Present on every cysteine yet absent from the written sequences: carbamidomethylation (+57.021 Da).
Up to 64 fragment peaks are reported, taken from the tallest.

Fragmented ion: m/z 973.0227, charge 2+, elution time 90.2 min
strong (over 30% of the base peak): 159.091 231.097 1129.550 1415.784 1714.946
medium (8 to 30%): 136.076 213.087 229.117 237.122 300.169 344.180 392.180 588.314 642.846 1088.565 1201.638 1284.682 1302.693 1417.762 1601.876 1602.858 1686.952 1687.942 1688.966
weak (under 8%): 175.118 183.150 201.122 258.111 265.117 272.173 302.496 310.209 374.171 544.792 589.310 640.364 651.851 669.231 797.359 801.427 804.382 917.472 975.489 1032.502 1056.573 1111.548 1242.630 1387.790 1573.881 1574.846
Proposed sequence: VETVDRFQILTLWLPD
Match probability: 0.99
PTMs: none
Chemical formula: C91H141N21O26
Theoretical neutral mass: 1944.0357 Da
Mass error: -2.5 ppm
Intensity explained: 64%
Neutral mass: 1944.031 Da
Stretches of unproven order: V1-E2, T3-Q8, P15-D16
Ions assigned: 159.091 immonium W | 201.122 a2 | 213.087 y2-H2O | 229.117 b2 | 231.097 y2 | 272.173 int LW-CO | 300.169 int LW | 344.180 y3 | 544.792 b9++ | 642.846 b11-H2O++ | 651.851 b11++ | 801.427 b13++ | 975.489 b8 | 1088.565 b9 | 1201.638 b10 | 1284.682 b11-H2O | 1302.693 b11 | 1387.790 a12 | 1415.784 b12 | 1601.876 b13 | 1686.952 a14 | 1687.942 a14 iso1 | 1714.946 b14

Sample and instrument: The sample originates from Homo sapiens. Recorded for this sample: material: depleted plasma; treatment: adalimumab; clinical group: axial spondyloarthritis, responder. The sample was digested using trypsin. MS used: Q Exactive HF.